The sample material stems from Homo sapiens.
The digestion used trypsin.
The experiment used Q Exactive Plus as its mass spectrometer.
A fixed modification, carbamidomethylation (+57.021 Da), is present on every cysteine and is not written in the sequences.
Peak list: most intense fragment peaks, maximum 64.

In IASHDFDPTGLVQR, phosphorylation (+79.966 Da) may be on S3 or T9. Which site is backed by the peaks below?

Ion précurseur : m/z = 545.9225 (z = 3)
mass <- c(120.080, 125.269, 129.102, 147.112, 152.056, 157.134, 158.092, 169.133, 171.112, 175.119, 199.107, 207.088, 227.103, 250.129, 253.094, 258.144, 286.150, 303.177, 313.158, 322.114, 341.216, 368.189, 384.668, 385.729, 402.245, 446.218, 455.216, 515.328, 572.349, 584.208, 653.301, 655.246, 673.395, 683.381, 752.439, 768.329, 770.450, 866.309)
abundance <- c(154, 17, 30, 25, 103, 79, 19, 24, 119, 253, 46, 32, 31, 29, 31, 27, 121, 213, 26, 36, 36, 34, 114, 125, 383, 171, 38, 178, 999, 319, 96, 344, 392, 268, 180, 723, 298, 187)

The ion evidence from y6 at 673.395, y7 at 770.450 and b7 at 866.309 matches a modified S3 and not a modification on T9. Assigned site S3: IAS(+79.97)HDFDPTGLVQR.

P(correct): 99%
Peaks accounted for:
ion	m/z
immonium F	120.080
a2	157.134
y1-NH3	158.092
int GL	171.112
y1	175.119
int PT	199.107
int HD	253.094
y2-NH3	286.150
y2	303.177
int LVQ	341.216
b7-H3PO4 2+	384.668
y7 2+	385.729
y3	402.245
y4	515.328
y5	572.349
b6-H3PO4	653.301
y6	673.395
y7-H2O	752.439
b7-H3PO4	768.329
y7	770.450
b7	866.309